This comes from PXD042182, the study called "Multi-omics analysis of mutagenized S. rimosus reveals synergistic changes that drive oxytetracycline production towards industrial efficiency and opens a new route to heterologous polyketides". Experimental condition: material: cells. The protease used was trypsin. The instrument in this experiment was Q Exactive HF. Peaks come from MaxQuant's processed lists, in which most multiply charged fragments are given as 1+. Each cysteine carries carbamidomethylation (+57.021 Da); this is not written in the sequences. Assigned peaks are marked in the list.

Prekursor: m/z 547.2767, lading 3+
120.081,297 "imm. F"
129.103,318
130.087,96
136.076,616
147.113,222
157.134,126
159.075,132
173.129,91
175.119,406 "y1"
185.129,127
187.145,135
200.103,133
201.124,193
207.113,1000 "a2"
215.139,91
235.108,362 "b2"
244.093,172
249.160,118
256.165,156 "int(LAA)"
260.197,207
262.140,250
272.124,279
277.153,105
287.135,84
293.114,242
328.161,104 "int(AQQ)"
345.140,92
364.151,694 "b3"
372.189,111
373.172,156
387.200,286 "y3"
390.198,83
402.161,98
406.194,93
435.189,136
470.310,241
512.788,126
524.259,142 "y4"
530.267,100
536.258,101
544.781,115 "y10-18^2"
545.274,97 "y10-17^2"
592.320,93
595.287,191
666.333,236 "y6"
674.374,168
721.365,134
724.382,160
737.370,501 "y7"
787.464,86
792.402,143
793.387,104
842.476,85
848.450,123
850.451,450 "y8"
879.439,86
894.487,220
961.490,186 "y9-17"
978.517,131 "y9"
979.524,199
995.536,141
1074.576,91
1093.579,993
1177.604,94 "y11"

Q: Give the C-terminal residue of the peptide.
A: Arginine (R)

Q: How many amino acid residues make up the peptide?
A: Residues: 15.

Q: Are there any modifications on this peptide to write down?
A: No, there is none to report.

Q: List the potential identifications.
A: SFEVAQQLAAAHPDR (very high, 99%)

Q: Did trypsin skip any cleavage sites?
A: No missed sites.

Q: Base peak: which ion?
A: mz=207.113; ion=a2; description=the first 2 residues (SF), charge 1+, minus CO

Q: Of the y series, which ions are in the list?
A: y1, y3, y4, y6, y7, y8, y9 and y11.